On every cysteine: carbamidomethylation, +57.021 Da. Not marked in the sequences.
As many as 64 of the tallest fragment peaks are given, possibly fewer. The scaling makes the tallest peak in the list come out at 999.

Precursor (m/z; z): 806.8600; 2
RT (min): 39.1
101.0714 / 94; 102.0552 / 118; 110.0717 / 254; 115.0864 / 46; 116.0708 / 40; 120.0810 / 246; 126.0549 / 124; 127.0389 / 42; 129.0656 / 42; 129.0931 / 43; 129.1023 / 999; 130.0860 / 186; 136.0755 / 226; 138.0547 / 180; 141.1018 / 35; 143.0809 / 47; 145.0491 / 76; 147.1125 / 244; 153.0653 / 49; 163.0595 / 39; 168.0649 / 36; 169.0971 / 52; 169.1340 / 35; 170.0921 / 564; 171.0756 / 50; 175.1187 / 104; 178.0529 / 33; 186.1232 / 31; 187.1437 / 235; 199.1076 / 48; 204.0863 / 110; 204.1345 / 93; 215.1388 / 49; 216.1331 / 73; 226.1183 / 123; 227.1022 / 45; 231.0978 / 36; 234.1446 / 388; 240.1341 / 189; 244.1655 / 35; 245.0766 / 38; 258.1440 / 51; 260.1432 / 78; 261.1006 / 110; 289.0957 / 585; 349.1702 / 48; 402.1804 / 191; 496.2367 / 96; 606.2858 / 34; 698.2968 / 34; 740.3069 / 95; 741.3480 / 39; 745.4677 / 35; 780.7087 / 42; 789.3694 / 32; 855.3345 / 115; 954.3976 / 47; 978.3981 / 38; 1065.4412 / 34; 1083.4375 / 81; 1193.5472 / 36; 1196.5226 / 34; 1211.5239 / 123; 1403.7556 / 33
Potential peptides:
1. [Carbamyl]-NMIKEVDEDFDSK (0.99)
Mods: carbamylation on the N-terminus
Precursor mass error: -2.0 ppm
Intensity explained: 51%
Backbone bonds with an ion: 10 of 12
From protein: EF-hand domain-containing protein D2 (EFHD2, Q96C19)
Protein positions: 135-147
Organism: Homo sapiens
Stretches of unproven order: N1-M2, E8-D9
Fragment assignments: 147.1125: y(1), 234.1446: y(2), 349.1702: y(3), 496.2367: y(4), 740.3069: y(6), 855.3345: y(7), 954.3976: y(8), 1083.4375: y(9), 1211.5239: y(10), 289.0957: b(2), 402.1804: b(3), 129.1023: y(1)-H2O, 130.0860: y(1)-NH3, 216.1331: y(2)-H2O, 1065.4412: y(9)-H2O, 741.3480: b(6)-NH3, 261.1006: a(2), 102.0552: immonium E, 120.0810: immonium F

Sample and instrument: Sample from Homo sapiens. The study maps proteome changes in primary human peripheral blood mononuclear cells upon inflammatory stimulation and subsequent dexamethasone treatment. This dataset holds the cytoplasmic protein fraction of untreated control cells from three donors, each analysed as four subsamples with two runs each. Recorded for this sample: material: peripheral blood mononuclear cells; treatment: untreated control; extract: cytoplasmic proteins; method: LC-MS/MS, Q Exactive. The digesting enzyme was trypsin. Spectra were acquired by HCD fragmentation.